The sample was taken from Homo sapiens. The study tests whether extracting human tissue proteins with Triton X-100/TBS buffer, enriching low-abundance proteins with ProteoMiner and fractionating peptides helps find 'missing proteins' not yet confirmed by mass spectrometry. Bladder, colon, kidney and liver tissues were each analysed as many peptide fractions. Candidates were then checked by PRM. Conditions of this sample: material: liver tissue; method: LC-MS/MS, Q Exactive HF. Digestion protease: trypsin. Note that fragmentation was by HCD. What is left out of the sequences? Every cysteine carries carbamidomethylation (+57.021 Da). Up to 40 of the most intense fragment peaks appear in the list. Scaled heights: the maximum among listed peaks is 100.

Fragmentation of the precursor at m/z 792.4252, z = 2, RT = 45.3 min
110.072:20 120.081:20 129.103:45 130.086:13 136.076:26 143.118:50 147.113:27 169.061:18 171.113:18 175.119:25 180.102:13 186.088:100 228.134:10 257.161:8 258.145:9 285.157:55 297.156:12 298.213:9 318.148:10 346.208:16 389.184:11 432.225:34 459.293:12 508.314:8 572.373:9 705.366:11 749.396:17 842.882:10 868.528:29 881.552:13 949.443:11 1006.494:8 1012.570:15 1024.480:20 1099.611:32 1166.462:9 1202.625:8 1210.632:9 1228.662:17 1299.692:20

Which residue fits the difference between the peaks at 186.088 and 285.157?
The two peaks differ by 99.069; this matches valine (V), residue mass 99.068.

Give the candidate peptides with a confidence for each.
GQVAESGSPAQLLAQK
Assignment confidence: 99%

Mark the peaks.
129.103: y1-H2O, 130.086: y1-NH3, 143.118: int(VA-CO), 147.113: y1, 169.061: b2-NH3, 171.113: int(VA), 186.088: b2, 228.134: int(QV), 257.161: a3, 258.145: y2-NH3, 285.157: b3, 297.156: int(PAQ), 298.213: int(LLA), 346.208: y3, 459.293: y4, 572.373: y5, 868.528: y8, 1012.570: y10, 1099.611: y11, 1228.662: y12, 1299.692: y13